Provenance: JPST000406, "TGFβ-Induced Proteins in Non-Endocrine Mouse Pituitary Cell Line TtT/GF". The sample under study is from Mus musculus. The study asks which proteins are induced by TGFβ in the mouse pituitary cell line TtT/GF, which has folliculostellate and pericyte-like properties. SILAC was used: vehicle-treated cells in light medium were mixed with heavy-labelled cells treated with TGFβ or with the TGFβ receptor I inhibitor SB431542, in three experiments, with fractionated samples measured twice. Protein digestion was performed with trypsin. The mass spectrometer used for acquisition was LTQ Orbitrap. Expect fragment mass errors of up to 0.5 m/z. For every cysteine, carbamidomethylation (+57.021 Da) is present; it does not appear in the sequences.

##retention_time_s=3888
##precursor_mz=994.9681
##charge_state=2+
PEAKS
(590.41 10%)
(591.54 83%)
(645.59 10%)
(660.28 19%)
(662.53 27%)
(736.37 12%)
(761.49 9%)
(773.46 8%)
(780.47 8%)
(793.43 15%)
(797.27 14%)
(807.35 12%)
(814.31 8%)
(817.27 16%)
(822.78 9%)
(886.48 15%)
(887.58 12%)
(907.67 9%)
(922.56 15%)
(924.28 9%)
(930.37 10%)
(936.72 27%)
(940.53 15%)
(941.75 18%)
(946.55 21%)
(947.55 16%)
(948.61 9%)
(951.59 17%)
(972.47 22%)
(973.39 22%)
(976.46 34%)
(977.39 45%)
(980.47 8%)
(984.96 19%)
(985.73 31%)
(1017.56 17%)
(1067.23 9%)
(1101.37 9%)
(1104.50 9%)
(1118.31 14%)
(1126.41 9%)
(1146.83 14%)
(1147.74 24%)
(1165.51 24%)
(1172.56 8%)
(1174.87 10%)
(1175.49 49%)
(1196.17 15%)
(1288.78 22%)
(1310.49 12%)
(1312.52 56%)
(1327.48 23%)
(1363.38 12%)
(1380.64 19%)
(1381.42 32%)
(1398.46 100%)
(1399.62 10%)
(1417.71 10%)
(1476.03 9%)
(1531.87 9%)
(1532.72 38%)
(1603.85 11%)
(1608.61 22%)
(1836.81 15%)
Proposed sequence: AANEAGYFNEEMAPIEVK[Label:13C(6)], firm
PTMs: a heavy SILAC label on K18; Molecular formula: C81[13C]6H131N21O30S; Precursor error: -3.8 ppm; Matched intensity: 35%; Bonds covered: 10 of 17; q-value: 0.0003; From protein: 3-ketoacyl-CoA thiolase, mitochondrial (Acaa2, Q8BWT1); Precursor neutral mass: 1987.922 Da; Stretches of unproven order: A1-E4, G6-Y7, N9-E10, P14-I15, E16-V17
Ion assignments: b7-NH3+ 660.28, y7+ 793.43, b8-NH3+ 807.35, y8+ 922.56, prec-H2O++ 985.73, y10+ 1165.51, b12-NH3+ 1310.49, y11+ 1312.52, b12+ 1327.48, b13-NH3+ 1381.42, b13+ 1398.46, b13+ M+1 1399.62, y13+ 1532.72, y14+ 1603.85, b15+ 1608.61, b17+ 1836.81